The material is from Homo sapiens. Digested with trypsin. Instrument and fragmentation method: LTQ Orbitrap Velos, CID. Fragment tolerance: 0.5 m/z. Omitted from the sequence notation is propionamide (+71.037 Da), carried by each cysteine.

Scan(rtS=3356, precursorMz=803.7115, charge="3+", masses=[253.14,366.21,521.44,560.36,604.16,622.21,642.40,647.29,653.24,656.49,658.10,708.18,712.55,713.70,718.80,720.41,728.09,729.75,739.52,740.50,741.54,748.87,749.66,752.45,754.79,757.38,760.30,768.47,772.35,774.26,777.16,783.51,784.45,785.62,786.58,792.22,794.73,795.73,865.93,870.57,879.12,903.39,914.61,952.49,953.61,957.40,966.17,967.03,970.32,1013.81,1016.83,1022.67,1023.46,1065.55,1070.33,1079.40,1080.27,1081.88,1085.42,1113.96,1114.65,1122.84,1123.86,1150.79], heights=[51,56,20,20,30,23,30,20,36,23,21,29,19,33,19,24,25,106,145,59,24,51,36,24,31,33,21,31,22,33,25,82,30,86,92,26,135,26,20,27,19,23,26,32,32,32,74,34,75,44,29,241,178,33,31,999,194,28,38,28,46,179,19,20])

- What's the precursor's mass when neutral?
  First m/z − 1.00728, then × 3: 2408.113 Da.

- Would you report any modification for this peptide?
  Yes, the peptide carries oxidation on M21.

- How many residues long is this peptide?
  Residues: 21.

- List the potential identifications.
  #1 IQHSITAQDHQPTPDSCIISM[Oxidation]	confident, 99%

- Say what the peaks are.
  y2+ 253.14, y3+ 366.21, y5+ 653.24, y8+ 952.49, b13++ 729.75, b17++ 966.17, b18++ 1022.67, b19++ 1079.40, b20++ 1122.84